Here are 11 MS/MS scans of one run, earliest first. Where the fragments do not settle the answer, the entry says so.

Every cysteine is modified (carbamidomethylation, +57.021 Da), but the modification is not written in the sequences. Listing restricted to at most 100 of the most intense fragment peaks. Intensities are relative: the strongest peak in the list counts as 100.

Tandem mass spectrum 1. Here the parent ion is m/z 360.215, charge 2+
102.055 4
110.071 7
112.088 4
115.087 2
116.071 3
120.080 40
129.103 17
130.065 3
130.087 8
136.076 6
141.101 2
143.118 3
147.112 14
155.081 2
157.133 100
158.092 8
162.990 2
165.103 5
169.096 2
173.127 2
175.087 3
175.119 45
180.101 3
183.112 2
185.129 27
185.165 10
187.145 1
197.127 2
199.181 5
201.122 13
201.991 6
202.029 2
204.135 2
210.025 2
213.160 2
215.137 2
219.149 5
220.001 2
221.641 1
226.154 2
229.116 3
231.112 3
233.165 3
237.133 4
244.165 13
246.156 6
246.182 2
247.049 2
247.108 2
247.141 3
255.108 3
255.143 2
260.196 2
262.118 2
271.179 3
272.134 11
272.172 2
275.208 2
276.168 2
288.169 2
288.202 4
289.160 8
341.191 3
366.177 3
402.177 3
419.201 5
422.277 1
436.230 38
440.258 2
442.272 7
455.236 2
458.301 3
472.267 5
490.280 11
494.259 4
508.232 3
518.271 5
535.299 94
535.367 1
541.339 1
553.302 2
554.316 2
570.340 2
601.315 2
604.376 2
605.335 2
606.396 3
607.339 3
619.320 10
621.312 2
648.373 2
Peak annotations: no assignments
Candidate peptides: no confident match

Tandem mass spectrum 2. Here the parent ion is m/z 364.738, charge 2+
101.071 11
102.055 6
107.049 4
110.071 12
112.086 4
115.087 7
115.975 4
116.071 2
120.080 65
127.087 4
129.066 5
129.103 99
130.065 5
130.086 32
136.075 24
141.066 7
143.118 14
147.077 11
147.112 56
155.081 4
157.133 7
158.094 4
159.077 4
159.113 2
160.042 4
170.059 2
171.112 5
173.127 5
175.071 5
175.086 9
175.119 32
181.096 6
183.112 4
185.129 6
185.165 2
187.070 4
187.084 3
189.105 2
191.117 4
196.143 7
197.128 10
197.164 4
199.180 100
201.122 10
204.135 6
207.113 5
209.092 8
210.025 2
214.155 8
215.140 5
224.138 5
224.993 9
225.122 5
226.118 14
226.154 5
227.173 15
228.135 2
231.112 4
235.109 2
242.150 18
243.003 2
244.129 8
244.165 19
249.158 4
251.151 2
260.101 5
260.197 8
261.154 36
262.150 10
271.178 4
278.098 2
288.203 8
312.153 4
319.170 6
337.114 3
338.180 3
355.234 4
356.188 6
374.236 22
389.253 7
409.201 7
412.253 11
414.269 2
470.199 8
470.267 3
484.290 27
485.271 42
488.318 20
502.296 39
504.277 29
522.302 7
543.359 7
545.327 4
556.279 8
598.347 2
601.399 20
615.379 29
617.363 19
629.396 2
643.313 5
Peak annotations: Q immonium at 101.071; y1-H2O at 129.103; y1-NH3 at 130.086; y1 at 147.112; a2 at 199.180; y2-NH3 at 201.122; b2 at 227.173; internal-GVA at 228.135; b3 at 355.234; internal-QGVA at 356.188; y4 at 374.236; b4 at 412.253; y5-NH3 at 485.271; y5 at 502.296; y6-NH3 at 598.347; y6 at 615.379
Candidate peptides:
1. IIQGVAK (0.70)

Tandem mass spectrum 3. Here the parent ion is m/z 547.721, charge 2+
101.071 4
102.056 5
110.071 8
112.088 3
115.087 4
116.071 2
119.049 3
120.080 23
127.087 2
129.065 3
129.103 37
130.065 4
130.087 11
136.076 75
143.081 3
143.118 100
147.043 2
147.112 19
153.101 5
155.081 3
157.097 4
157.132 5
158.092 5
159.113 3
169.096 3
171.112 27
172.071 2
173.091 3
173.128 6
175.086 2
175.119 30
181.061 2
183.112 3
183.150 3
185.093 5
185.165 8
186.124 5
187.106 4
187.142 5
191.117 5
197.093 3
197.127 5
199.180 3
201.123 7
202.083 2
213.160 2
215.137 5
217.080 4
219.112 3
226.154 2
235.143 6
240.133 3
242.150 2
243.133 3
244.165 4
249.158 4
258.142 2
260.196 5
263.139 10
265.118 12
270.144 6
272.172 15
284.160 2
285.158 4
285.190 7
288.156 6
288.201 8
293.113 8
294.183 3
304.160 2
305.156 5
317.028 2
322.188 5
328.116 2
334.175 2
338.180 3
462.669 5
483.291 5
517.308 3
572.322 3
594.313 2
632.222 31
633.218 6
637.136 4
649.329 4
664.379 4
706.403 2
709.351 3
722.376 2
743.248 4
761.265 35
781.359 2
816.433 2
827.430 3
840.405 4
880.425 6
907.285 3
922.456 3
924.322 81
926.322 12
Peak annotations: no assignments
Candidate peptides: no reliable match

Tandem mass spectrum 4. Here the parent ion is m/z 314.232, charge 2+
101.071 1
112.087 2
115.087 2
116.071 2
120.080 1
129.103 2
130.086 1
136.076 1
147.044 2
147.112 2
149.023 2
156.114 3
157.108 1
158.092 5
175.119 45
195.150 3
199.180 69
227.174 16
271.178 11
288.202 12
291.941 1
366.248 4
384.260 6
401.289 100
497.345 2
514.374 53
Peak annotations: no assignments
Candidate peptides: no peptide assigned

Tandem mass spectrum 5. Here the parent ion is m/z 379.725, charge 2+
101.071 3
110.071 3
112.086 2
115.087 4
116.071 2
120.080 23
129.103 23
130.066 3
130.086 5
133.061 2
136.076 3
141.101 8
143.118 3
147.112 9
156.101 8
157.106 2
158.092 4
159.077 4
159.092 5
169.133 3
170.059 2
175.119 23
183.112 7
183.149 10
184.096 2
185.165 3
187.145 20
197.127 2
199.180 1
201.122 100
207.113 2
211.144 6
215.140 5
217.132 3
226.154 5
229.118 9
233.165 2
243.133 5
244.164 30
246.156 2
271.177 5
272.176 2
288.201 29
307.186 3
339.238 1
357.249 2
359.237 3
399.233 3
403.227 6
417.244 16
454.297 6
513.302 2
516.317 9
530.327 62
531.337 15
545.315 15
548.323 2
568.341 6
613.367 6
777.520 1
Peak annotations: R-NH3 immonium at 112.086; y1-NH3 at 158.092; y1 at 175.119; b2-NH3 at 183.112; y2 at 246.156; b3 at 271.177; y3 at 359.237; b5 at 513.302
Candidate peptides:
1. KAAELAR (0.45)

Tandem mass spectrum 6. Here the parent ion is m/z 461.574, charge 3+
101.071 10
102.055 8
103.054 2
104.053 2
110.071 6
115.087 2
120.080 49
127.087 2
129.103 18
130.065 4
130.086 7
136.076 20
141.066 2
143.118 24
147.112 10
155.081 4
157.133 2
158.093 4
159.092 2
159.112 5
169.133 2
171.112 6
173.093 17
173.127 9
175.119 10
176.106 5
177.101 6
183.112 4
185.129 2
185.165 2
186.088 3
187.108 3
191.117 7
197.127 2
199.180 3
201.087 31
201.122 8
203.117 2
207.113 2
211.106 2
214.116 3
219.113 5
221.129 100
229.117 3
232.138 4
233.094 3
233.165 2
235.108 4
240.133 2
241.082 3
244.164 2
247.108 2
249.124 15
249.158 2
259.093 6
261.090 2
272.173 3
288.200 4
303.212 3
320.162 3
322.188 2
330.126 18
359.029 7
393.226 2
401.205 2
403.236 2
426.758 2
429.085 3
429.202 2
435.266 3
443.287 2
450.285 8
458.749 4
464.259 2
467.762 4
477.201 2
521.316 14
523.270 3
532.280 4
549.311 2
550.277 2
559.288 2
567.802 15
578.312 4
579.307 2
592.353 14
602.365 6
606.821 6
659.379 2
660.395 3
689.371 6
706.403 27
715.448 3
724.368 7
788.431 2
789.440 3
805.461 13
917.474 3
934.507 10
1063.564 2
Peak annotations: no assignments
Candidate peptides: no reliable match

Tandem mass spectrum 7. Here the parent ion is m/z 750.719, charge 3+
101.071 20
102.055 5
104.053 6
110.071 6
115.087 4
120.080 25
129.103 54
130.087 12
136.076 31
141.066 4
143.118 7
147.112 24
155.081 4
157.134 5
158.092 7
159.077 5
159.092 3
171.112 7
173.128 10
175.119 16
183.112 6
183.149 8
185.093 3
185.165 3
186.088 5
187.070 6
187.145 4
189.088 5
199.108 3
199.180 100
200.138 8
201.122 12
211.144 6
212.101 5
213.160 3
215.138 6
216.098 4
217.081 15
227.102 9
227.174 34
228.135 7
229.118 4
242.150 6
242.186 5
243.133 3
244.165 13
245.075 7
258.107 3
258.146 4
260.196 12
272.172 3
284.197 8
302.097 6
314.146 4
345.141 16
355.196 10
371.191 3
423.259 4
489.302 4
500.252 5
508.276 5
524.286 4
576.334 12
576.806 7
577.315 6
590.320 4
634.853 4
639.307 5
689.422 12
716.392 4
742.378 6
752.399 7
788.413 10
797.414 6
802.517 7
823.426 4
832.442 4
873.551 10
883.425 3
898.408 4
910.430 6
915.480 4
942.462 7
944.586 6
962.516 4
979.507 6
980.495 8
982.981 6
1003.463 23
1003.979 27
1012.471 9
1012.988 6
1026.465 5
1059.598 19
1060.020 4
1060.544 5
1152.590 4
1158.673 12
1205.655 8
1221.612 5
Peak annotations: no assignments
Candidate peptides: none found

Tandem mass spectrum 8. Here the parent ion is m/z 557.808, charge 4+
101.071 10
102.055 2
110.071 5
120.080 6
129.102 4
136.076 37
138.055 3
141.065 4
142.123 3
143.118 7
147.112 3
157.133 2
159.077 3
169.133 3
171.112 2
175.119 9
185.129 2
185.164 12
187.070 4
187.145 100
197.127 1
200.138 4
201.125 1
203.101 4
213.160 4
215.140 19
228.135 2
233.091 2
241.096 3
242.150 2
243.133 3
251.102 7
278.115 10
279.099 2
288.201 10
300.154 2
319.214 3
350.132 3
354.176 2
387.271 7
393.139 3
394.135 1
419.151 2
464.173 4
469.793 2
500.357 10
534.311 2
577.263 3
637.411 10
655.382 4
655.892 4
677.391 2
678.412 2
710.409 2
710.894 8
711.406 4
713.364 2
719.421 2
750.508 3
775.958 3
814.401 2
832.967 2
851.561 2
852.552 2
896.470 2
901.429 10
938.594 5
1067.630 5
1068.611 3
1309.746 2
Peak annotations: Q immonium at 101.071; E immonium at 102.055; y1 at 175.119; a2 at 185.164; b2 at 213.160; y2 at 288.201; b13++ at 655.382; b15++ at 775.958; b16++ at 832.967; b10 at 1068.611; b13 at 1309.746
Candidate peptides:
1. VLTVLEGAERLAGLQNM[Oxidation]ELR (0.50)

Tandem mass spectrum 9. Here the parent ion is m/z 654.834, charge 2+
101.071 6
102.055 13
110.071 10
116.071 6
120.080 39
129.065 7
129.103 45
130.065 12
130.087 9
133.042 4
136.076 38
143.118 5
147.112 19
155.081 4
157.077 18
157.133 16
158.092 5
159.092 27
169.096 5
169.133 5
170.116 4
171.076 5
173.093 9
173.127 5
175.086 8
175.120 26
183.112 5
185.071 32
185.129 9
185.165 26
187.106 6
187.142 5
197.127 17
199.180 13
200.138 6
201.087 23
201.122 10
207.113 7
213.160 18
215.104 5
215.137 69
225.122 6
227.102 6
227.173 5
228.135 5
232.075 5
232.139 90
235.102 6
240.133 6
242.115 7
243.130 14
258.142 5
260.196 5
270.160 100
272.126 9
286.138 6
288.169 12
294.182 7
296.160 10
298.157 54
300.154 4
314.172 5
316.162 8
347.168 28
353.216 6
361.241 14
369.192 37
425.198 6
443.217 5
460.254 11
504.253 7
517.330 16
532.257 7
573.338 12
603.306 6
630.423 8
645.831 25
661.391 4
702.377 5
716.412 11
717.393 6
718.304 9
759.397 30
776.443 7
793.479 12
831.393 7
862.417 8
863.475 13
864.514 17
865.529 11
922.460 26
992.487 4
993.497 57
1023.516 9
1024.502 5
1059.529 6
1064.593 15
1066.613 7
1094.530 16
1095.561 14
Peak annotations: no assignments
Candidate peptides: no reliable match

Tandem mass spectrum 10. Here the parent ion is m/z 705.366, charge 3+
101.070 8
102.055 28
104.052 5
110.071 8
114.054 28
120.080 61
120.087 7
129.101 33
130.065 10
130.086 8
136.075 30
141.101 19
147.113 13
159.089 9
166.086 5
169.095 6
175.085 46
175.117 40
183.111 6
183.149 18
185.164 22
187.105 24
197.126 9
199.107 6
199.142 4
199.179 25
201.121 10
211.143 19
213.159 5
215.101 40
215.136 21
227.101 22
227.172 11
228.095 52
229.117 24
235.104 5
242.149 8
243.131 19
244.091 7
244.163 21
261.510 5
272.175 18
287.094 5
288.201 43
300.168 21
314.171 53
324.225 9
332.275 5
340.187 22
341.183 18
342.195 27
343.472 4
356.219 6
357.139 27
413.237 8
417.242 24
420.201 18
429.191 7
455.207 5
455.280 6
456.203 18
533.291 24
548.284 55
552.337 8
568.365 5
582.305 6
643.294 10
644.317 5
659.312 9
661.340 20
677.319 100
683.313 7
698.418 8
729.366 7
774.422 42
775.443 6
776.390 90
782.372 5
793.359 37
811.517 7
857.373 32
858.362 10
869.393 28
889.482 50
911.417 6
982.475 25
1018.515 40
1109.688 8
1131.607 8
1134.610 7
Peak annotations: no assignments
Candidate peptides: unidentified

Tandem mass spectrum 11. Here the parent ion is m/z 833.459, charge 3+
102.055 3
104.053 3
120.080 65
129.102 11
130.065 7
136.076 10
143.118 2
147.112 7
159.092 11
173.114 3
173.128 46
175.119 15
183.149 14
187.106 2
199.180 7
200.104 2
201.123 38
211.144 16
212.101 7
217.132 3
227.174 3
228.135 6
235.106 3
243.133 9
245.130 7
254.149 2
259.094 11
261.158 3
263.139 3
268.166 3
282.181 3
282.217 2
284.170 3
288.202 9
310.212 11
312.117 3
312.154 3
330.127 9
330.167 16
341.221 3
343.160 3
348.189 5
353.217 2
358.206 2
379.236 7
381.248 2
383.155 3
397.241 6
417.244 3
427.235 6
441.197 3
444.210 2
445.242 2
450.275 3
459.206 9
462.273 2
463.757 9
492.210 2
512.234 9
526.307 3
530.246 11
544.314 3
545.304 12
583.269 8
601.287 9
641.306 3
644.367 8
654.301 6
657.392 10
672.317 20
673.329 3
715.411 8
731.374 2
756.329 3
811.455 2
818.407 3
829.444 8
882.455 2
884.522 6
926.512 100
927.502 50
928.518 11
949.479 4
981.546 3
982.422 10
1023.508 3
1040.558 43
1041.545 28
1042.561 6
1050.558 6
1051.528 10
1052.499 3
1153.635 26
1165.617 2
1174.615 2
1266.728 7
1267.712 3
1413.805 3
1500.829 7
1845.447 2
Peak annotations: no assignments
Candidate peptides: unidentified

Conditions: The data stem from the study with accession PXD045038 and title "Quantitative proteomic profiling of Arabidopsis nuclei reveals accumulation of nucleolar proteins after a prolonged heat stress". Sample: Arabidopsis thaliana. Experimental condition: strain: Col-0; material: seedling nuclei; time: 15-day-old seedlings; medium: MS medium with 1% sucrose; extract: nuclear protein extract. The protein sample was treated with trypsin for digestion. The spectra were recorded on Q Exactive Plus.